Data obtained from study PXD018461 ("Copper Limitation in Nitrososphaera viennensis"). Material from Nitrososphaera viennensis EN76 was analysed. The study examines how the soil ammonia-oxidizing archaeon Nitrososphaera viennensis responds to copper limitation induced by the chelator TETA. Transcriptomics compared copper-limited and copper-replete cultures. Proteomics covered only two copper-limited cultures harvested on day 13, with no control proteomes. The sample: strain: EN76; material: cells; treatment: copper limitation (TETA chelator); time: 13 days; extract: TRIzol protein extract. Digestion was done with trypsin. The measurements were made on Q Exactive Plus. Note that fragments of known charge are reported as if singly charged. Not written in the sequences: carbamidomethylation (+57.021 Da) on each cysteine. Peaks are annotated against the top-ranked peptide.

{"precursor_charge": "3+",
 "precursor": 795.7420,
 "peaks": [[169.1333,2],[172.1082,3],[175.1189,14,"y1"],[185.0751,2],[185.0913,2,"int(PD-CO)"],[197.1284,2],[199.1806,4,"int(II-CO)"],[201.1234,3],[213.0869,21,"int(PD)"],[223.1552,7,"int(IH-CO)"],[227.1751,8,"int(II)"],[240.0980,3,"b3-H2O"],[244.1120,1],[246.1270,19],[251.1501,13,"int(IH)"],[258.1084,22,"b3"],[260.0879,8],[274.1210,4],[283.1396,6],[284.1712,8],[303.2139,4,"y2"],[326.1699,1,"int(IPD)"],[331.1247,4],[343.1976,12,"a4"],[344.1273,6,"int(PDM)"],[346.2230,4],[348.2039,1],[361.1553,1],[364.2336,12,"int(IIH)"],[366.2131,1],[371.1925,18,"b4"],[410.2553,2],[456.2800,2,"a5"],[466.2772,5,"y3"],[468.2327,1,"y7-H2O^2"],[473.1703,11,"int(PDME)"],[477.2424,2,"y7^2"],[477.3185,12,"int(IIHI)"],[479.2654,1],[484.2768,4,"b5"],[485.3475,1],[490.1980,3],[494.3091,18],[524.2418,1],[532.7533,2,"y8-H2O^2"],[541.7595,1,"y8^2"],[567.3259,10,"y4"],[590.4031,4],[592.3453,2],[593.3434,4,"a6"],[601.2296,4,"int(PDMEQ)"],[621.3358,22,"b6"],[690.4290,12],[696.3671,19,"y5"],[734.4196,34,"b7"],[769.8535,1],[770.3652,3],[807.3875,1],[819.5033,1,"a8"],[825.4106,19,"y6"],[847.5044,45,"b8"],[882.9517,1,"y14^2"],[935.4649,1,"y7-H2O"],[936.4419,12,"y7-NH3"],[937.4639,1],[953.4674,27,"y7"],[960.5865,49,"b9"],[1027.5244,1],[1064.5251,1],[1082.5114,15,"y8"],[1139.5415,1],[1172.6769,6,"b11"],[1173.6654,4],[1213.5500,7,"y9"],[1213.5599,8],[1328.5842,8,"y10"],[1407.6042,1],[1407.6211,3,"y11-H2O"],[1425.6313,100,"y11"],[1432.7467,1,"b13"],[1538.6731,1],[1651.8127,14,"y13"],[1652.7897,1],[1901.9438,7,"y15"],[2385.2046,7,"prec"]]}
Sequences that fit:
- AADIIHILIPDMEQEETYKR (confident)
Modified residues: none; Elemental formula: C105H169N27O34S; Error: -0.2 ppm; Share of listed intensity explained: 81%; Bonds covered: 17 of 19; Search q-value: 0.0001; Source protein: Ketol-acid reductoisomerase (NADP(+)) (ilvC, A0A060HPS6); Location: 74-93; Protein's organism: Nitrososphaera viennensis; Measured neutral mass: 2384.204 Da